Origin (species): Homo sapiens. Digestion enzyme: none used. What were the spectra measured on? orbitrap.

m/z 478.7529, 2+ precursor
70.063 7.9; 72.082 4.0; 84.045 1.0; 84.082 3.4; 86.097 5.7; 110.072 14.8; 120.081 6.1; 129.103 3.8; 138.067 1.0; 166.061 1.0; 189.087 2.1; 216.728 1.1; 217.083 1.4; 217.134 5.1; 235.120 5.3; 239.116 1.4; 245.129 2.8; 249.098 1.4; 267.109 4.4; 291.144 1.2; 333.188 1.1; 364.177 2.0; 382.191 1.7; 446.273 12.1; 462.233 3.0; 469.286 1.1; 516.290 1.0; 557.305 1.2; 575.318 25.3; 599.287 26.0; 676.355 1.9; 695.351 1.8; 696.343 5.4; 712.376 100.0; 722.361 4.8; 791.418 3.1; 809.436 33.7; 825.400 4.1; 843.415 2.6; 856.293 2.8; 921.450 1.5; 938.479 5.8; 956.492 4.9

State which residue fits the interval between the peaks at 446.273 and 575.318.
The gap is 129.045, which matches glutamate (E), residue mass 129.043.

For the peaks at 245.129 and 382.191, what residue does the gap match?
The residue matching the gap of 137.062 is histidine (H), residue mass 137.059.

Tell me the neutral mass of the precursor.
The calculation (m/z − 1.00728) × 2 returns 955.491 Da.

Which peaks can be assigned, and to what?
70.063 -> imm P, 84.045 -> imm E-H2O, 86.097 -> imm L/I, 110.072 -> imm H, 120.081 -> imm F, 189.087 -> int ES-CO, 217.083 -> int ES, 217.134 -> a(2), 235.120 -> int PH, 239.116 -> int HE-CO, 245.129 -> b(2), 249.098 -> int HE-H2O, 267.109 -> int HE, 364.177 -> b(3)-H2O, 382.191 -> b(3), 446.273 -> y(4), 557.305 -> y(5)-H2O, 575.318 -> y(5), 695.351 -> y(6)-NH3, 712.376 -> y(6), 791.418 -> y(7)-H2O, 809.436 -> y(7), 825.400 -> b(7), 956.492 -> parent

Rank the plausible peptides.
FPHESARL - 0.99